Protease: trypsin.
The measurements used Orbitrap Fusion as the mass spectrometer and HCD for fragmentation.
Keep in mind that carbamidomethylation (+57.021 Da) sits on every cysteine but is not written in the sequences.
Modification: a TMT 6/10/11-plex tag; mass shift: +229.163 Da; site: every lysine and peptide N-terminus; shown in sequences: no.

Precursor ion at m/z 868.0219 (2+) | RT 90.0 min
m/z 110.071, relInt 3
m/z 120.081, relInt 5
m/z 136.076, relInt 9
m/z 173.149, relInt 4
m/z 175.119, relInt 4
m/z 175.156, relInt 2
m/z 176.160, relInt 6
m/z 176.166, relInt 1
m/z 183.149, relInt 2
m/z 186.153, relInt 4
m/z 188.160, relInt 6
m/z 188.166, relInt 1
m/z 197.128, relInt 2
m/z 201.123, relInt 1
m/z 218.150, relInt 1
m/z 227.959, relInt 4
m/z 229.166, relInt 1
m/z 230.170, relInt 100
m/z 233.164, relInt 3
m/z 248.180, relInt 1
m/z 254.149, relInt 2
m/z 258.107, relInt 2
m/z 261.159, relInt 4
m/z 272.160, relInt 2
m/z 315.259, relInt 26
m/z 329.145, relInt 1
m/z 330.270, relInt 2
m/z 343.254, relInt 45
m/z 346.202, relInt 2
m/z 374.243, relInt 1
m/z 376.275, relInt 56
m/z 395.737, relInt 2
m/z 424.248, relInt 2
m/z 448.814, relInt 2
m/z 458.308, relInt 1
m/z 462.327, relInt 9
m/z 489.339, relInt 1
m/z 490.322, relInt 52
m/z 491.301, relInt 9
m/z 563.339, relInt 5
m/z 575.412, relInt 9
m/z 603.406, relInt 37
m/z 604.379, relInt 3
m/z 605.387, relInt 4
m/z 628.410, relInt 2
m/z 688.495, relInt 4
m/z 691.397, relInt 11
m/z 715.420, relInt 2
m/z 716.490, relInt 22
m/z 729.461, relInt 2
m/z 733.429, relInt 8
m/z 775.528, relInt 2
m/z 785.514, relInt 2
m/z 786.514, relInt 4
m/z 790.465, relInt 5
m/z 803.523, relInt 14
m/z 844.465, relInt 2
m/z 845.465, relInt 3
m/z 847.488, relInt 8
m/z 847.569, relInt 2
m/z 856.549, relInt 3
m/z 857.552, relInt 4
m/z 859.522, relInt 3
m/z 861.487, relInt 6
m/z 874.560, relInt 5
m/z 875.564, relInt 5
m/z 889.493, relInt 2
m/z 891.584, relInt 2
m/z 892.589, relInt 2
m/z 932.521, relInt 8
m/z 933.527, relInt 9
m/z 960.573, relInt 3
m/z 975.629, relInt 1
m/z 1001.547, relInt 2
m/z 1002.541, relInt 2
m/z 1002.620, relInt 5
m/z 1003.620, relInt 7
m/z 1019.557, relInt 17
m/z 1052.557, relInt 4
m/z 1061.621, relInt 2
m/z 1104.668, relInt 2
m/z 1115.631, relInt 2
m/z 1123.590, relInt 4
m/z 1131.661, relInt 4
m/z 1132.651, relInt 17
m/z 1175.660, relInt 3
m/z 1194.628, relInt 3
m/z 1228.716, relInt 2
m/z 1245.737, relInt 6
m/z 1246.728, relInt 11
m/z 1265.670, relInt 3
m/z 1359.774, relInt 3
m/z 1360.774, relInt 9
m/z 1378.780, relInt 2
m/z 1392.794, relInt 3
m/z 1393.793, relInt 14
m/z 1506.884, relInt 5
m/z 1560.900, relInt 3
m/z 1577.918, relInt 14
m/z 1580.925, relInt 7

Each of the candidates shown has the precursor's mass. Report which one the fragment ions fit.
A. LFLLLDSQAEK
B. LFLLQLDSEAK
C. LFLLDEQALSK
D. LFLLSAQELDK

Answer: D, LFLLSAQELDK.

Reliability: 99%
Fragment annotation: imm(F) at 120.081, LS internal at 201.123, whole tag at 230.170, FL-CO internal at 233.164, LSA-H2O internal at 254.149, QE internal at 258.107, FL internal at 261.159, LSA internal at 272.160, a1 at 315.259, AQE internal at 329.145, b1 at 343.254, FLL internal at 374.243, y1 at 376.275, a2 at 462.327, b2 at 490.322, y2 at 491.301, a3 at 575.412, b3 at 603.406, a4 at 688.495, y4-H2O at 715.420, b4 at 716.490, y4 at 733.429, a5 at 775.528, b5-H2O at 785.514, b5 at 803.523, y5-NH3 at 844.465, b6-H2O at 856.549, y5 at 861.487, b6 at 874.560, b6 iso1 at 875.564, y6 at 932.521, y6 iso1 at 933.527, y7-H2O at 1001.547, b7 at 1002.620, b7 iso1 at 1003.620, y7 at 1019.557, b8 at 1131.661, y8 at 1132.651, b10 at 1359.774, y10 at 1392.794